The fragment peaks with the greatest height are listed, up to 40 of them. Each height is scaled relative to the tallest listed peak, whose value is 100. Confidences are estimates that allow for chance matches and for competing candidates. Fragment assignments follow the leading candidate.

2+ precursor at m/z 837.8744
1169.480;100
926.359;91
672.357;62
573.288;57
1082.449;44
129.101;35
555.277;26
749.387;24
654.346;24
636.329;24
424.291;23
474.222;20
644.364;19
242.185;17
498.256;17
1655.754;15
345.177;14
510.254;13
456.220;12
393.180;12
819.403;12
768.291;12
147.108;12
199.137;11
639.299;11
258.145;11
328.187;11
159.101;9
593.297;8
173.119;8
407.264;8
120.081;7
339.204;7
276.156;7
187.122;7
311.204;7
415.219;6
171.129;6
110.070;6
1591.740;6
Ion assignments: [(276.16, "y2 +EK"), (768.29, "y6"), (926.36, "y8 +SA"), (1082.45, "y10 +GV"), (1169.48, "y11 +S"), (242.19, "b2 +IK"), (393.18, "b3 +C(triox)"), (593.30, "b5 +IS"), (749.39, "b7 +GV"), (129.10, "y1-H2O"), (258.15, "y2-H2O")]
Interpretation: IKC(triox)ISGVSADDC(mmts)IEK
Probability: 90%
Modifications: trioxidation on C3 and methylthio (MMTS) blocking on C12 | Formula: C66H115N17O27S3 | Calculated mass: 1673.7310 Da | Matched intensity: 44% | Backbone bonds with an ion: 7 of 14 | Protein: Transferrin-like domain-containing protein (EOD39_7237, A0A662YXR3) | Protein positions: 376-390 | Observed mass: 1673.734 Da | Order taken from the database: I1-K2, G6-V7, S8-A9, D10-I13, E14-K15

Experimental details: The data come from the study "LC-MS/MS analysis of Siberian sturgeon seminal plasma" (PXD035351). Sample: Acipenser baerii. The sample: material: seminal plasma; treatment: LH-RH injection. Protease used: trypsin. Measurements were performed with Orbitrap Exploris 480 as the instrument.